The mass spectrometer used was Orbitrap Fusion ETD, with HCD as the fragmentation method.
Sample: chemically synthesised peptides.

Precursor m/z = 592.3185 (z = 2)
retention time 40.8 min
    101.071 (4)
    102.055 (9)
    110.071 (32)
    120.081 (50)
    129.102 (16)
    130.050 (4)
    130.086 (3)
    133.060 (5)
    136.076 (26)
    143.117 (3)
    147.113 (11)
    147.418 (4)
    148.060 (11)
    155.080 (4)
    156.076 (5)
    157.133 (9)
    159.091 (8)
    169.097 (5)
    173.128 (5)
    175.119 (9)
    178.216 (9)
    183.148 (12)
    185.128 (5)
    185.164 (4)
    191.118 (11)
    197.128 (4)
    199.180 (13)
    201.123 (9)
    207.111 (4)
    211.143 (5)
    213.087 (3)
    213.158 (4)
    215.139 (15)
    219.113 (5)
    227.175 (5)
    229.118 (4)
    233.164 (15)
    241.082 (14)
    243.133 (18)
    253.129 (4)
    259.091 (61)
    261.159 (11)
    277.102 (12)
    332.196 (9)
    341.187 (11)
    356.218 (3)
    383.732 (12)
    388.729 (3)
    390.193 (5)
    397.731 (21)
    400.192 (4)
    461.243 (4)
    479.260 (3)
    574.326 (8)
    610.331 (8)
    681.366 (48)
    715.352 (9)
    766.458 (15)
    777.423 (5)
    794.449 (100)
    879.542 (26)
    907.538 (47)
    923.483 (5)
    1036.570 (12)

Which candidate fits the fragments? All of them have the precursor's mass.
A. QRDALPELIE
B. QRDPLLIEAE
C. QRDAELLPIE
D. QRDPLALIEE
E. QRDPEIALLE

Answer: D (QRDPLALIEE). b and y ions matched to peaks: 6 for A, 5 for B, 4 for C, 11 for D and 4 for E.

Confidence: almost certain, 99%
Ions assigned:
- 794.449: b7
- 259.091: y2-H2O
- 681.366: b6
- 907.538: b8
- 879.542: a8
- 397.731: b7++
- 243.133: internal IE
- 766.458: a7
- 215.139: internal IE-CO
- 199.180: internal LI-CO
- 277.102: y2
- 1036.570: b9
- 183.148: internal PL-CO
- 148.060: y1
- 341.187: b6++
- 157.133: internal LA-CO
- 102.055: E immonium
- 610.331: b5
- 185.128: internal LA
- 211.143: internal PL
- 227.175: internal LI
- 777.423: b7-NH3
- 390.193: y3
- 130.050: y1-H2O
- 400.192: b3
- 101.071: a1
- 356.218: internal LIE
- 388.729: b7-H2O++
- 213.087: internal DP